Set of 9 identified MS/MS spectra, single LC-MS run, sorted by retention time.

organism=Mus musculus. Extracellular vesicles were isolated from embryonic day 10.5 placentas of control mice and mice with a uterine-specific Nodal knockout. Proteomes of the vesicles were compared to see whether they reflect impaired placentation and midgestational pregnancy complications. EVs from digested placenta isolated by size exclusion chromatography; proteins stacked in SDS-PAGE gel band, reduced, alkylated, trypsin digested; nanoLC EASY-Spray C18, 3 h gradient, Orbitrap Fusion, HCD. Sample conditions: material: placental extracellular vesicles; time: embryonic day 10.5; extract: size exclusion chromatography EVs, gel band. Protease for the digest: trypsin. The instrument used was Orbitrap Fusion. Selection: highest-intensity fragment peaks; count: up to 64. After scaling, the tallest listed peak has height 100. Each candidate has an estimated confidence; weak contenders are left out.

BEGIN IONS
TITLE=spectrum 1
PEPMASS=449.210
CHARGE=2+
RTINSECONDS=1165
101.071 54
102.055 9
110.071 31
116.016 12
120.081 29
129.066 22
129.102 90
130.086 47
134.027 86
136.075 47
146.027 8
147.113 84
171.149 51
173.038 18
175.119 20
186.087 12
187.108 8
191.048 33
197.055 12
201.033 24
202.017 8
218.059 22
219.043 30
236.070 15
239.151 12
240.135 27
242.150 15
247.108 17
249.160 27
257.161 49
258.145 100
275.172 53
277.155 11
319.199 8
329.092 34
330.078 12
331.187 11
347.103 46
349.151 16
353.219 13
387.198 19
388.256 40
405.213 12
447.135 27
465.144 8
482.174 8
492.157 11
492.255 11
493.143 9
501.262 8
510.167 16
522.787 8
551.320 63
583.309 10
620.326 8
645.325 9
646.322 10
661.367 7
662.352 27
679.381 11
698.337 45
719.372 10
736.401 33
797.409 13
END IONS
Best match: C[+58.0055]GQYIQK, high
Marked peaks:
101.07: Q immonium
129.10: y1-H2O
130.09: y1-NH3
134.03: a1
136.08: Y immonium
147.11: y1
186.09: int GQ
191.05: a2
201.03: b2-H2O
219.04: b2
242.15: int IQ
249.16: int YI-CO
257.16: y2-H2O
258.15: y2-NH3
275.17: y2
277.16: int YI
329.09: b3-H2O
330.08: b3-NH3
347.10: b3
349.15: int GQY
388.26: y3
405.21: int QYI
482.17: a4
492.16: b4-H2O
493.14: b4-NH3
510.17: b4
551.32: y4
662.35: y5-NH3
679.38: y5
719.37: y6-NH3
736.40: y6

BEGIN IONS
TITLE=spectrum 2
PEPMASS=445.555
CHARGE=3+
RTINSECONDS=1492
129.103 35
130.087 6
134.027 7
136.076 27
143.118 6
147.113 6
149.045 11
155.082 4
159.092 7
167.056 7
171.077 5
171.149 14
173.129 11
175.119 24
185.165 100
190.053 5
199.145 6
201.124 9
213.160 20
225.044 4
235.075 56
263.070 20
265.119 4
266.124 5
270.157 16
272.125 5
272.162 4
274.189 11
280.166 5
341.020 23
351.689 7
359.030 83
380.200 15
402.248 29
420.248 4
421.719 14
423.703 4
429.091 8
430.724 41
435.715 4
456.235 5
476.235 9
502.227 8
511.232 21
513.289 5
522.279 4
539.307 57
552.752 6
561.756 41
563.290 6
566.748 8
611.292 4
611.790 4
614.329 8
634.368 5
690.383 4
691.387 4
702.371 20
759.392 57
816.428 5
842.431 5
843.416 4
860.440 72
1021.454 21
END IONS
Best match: LVTC[+58.0055]TGYHQVR, high
Marked peaks:
136.08: Y immonium
173.13: int VT-CO
175.12: y1
185.17: a2
201.12: int VT
213.16: b2
235.08: int TC[+58.0055]-CO
263.07: int TC[+58.0055]
266.12: int HQ
270.16: y4^2
274.19: y2
351.69: y5^2
380.20: y6^2
402.25: y3
421.72: y7-H2O^2
430.72: y7^2
502.23: y8-H2O^2
511.23: y8^2
522.28: y4-NH3
539.31: y4
552.75: y9-H2O^2
561.76: y9^2
611.29: y10^2
611.79: y10^2 isotope
702.37: y5
759.39: y6
842.43: y7-H2O
843.42: y7-NH3
860.44: y7
1021.45: y8

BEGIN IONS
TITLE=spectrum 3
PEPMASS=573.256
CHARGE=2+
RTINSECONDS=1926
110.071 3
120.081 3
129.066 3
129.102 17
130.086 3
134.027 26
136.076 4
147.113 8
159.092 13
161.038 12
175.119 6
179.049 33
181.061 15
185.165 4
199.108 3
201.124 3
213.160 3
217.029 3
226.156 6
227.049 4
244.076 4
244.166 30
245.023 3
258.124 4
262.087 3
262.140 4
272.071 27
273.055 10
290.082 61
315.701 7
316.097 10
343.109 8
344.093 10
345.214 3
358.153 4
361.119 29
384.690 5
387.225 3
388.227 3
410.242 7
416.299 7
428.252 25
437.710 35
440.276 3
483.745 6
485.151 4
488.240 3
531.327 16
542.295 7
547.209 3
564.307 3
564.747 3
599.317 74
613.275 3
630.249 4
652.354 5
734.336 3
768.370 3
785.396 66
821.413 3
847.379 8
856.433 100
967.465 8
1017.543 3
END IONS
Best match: C[+58.0055]QAWGNPSPK, high
Marked peaks:
129.10: y1-H2O
130.09: y1-NH3
134.03: a1
147.11: y1
159.09: W immonium
226.16: y2-H2O
244.17: y2
258.12: int AW
262.09: a2
272.07: b2-H2O
273.06: b2-NH3
290.08: b2
343.11: b3-H2O
344.09: b3-NH3
358.15: int WGN
361.12: b3
384.69: y7-NH3^2
410.24: y4-H2O
428.25: y4
483.75: y9-H2O^2
542.30: y5
564.75: prec-NH3^2
599.32: y6
768.37: y7-NH3
785.40: y7
856.43: y8
967.47: y9-NH3

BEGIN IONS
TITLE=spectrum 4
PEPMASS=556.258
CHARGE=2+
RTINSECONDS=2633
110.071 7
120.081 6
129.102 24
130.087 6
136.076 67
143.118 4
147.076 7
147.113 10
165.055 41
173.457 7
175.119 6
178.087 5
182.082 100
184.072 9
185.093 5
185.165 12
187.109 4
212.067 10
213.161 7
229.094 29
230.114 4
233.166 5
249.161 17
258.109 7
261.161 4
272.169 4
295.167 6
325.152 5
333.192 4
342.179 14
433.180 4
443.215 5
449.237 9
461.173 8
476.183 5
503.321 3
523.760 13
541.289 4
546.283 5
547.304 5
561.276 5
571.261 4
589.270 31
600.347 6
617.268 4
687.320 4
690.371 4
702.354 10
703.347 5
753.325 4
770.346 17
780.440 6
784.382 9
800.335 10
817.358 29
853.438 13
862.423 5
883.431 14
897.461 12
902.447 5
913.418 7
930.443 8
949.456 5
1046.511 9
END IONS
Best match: NNLKEC[+58.0055]GLY, high
Marked peaks:
136.08: Y immonium
182.08: y1
212.07: b2-NH3
229.09: b2
295.17: y2
325.15: b3-NH3
342.18: b3
461.17: int EC[+58.0055]GL
476.18: int KEC[+58.0055]G
753.33: y6-NH3
770.35: y6
800.34: b7-NH3
817.36: b7
883.43: y7
902.45: a8
913.42: b8-NH3
930.44: b8

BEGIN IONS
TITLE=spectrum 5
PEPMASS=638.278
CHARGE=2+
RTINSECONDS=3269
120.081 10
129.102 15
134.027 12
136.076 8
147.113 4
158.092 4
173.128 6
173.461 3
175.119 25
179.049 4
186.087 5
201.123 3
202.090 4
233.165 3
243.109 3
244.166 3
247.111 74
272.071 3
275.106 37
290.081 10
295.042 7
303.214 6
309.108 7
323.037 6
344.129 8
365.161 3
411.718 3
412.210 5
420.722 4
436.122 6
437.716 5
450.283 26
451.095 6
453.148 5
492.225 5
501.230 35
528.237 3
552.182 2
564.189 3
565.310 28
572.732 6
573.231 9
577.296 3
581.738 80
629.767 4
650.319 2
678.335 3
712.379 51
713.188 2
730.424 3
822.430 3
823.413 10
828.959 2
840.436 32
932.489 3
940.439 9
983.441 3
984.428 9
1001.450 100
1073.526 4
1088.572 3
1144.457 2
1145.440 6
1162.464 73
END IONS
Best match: IC[+58.0055]C[+58.0055]QFDFKR, high
Marked peaks:
120.08: F immonium
158.09: y1-NH3
175.12: y1
247.11: a2
275.11: b2
290.08: int C[+58.0055]Q
295.04: int C[+58.0055]C[+58.0055]-CO
303.21: y2
323.04: int C[+58.0055]C[+58.0055]
411.72: y6-H2O^2
412.21: y6-NH3^2
420.72: y6^2
436.12: b3
450.28: y3
451.10: int C[+58.0055]C[+58.0055]Q
492.23: y7-H2O^2
501.23: y7^2
552.18: int C[+58.0055]QFD
565.31: y4
572.73: y8-H2O^2
581.74: y8^2
629.77: prec-NH3^2
712.38: y5
822.43: y6-H2O
823.41: y6-NH3
840.44: y6
983.44: y7-H2O
984.43: y7-NH3
1001.45: y7
1144.46: y8-H2O
1145.44: y8-NH3
1162.46: y8

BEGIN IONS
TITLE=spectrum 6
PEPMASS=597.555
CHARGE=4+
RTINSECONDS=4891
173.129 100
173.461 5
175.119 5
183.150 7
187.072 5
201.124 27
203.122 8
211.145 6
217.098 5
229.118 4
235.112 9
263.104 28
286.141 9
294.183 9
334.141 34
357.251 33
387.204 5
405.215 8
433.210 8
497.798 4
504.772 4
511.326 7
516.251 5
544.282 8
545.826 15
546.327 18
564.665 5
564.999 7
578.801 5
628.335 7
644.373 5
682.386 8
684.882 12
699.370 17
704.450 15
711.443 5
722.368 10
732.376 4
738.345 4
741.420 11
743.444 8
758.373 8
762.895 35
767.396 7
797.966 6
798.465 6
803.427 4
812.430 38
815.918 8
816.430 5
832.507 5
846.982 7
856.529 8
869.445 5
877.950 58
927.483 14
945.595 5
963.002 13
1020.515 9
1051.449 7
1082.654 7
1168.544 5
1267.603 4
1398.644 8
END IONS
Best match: TVFDAVMVC[+58.0055]SGHHIQPHLPLK, high
Marked peaks:
173.13: a2
183.15: int LP-CO
187.07: int DA
201.12: b2
211.15: int LP
235.11: int FD-CO
263.10: int FD
286.14: int DAV
334.14: int FDA
357.25: y3
433.21: int VFDA
516.25: b5-H2O
682.39: y12^2
704.45: y6
762.90: y13^2
803.43: y14-H2O^2
812.43: y14^2
832.51: y7
877.95: y15^2
927.48: y16^2
945.60: y8
963.00: y17^2
1020.52: y18^2
1082.65: y9

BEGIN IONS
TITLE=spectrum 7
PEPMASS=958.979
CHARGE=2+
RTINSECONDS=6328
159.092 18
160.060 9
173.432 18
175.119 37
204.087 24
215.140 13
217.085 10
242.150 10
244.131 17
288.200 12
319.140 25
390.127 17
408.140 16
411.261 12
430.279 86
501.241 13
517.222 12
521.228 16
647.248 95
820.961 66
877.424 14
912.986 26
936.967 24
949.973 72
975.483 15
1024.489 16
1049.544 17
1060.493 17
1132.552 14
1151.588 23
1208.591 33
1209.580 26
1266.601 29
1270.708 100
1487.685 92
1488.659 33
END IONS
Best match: C[+58.0055]DRVDQLTAQLADLAAR, high
Marked peaks:
175.12: y1
215.14: int LT
242.15: int QL
430.28: y4
647.25: b5
820.96: y15^2
949.97: prec-H2O^2
1270.71: y12
1487.69: b13

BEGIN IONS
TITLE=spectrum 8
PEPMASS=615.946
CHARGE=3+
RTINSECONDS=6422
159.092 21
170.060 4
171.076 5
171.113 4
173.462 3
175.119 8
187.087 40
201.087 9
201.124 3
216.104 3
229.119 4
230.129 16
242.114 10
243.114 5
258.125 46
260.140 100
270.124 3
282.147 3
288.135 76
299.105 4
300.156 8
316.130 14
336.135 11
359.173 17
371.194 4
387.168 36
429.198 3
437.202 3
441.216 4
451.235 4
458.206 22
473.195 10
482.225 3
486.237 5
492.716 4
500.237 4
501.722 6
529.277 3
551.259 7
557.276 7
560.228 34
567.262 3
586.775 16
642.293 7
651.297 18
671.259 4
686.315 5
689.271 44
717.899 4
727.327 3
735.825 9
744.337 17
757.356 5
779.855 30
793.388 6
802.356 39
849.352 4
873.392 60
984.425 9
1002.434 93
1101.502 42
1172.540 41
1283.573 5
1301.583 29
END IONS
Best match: TWAWEAVEALESHC[+58.0055]R, high
Marked peaks:
159.09: W immonium
171.11: int AV
175.12: y1
201.09: int EA
201.12: int VE-CO
229.12: int VE
230.13: int WA-CO
258.13: int WA
260.14: a2
270.12: b2-H2O
282.15: int EAV-H2O
288.14: b2
300.16: int EAV
316.13: int WE
336.14: y2
359.17: b3
371.19: int AVEA
387.17: int AWE
429.20: int EAVE
437.20: y7^2
458.21: int AWEA
473.20: y3
486.24: int WEAV
492.72: y8-H2O^2
501.72: y8^2
551.26: y9^2
560.23: y4
586.78: y10^2
642.29: y11-H2O^2
651.30: y11^2
671.26: y5-H2O
689.27: y5
727.33: b6-H2O
735.83: y12-NH3^2
744.34: y12^2
779.86: y13^2
802.36: y6
873.39: y7
984.43: y8-H2O
1002.43: y8
1101.50: y9
1172.54: y10
1283.57: y11-H2O
1301.58: y11

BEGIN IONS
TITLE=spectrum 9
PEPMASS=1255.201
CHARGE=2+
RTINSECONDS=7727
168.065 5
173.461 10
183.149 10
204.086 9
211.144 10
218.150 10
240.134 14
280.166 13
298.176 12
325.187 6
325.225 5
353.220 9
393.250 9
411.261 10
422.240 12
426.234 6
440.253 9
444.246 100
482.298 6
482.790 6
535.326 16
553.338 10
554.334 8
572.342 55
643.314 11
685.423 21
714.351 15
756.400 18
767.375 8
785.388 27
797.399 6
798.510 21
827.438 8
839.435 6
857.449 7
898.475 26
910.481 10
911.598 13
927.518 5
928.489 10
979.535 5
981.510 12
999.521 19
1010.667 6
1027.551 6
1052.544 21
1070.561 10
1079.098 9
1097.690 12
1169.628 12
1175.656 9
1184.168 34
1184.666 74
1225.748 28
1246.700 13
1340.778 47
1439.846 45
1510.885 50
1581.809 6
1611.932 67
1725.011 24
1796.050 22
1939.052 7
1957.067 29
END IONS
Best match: AAPLSLC[+58.0055]ALTAVDQSVLLLKPEAK, high
Marked peaks:
183.15: int PL-CO
211.14: int PL
218.15: y2
240.13: b3
280.17: int PLS-H2O
298.18: int PLS
325.23: a4
353.22: b4
411.26: int PLSL
422.24: b5-H2O
426.23: y4-H2O
440.25: b5
444.25: y4
535.33: b6-H2O
553.34: b6
554.33: y5-H2O
572.34: y5
643.31: int PLSLC[+58.0055]A
685.42: y6
714.35: b7
767.38: b8-H2O
785.39: b8
798.51: y7
898.48: b9
911.60: y8
981.51: b10-H2O
999.52: b10
1010.67: y9
1052.54: b11-H2O
1070.56: b11
1079.10: y20^2
1097.69: y10
1169.63: b12
1175.66: y22-NH3^2
1184.17: y22^2
1184.67: y22^2 isotope
1225.75: y11
1246.70: prec-NH3^2
1340.78: y12
1439.85: y13
1510.89: y14
1581.81: b16-NH3
1611.93: y15
1725.01: y16
1796.05: y17
1939.05: y18-H2O
1957.07: y18